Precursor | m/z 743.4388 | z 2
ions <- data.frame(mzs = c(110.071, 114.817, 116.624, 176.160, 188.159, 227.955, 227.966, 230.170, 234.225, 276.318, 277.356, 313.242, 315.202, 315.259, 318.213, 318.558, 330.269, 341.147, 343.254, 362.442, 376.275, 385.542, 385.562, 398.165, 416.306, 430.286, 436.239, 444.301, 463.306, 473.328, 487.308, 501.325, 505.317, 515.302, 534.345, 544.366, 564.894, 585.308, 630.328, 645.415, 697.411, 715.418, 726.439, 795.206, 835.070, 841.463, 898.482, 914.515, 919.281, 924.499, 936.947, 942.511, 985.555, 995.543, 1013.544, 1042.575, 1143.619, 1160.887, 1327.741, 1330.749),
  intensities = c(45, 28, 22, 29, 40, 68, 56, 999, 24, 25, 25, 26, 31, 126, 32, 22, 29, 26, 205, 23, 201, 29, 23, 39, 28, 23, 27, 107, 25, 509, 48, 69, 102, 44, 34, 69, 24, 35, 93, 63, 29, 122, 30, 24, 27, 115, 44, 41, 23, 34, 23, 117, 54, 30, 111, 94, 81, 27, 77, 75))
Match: (tmt)-LTGPNETAPK(tmt)
Confidence: almost certain
Formula: C60[13C]8H114N14[15N]2O20
Monoisotopic mass: 1484.8604 Da
Organism: Drosophila melanogaster
Order not shown by the fragments: P4-E6
Assignments: cleaved tag at 230.170, a1 at 315.259, int. PNE at 341.147, b1 at 343.254, y1 at 376.275, int. GPNE at 398.165, a2 at 416.306, y6-NH3++ at 436.239, b2 at 444.301, y2 at 473.328, b3 at 501.325, y3 at 544.366, y4 at 645.415, b6 at 841.463, a7 at 914.515, b7-H2O at 924.499, b7 at 942.511, y7 at 985.555, b8-H2O at 995.543, b8 at 1013.544, y8 at 1042.575, y9 at 1143.619

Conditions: The biological material was derived from Drosophila melanogaster. Sample conditions: material: embryos; time: 18-24 h after egg laying; extract: anti-HA immunoprecipitation; mixed conditions: BRWD3-HA IP and Oregon-R control IP, 3 replicates each. Proteolysis was carried out with trypsin. Recorded with HCD fragmentation (instrument: Orbitrap Fusion).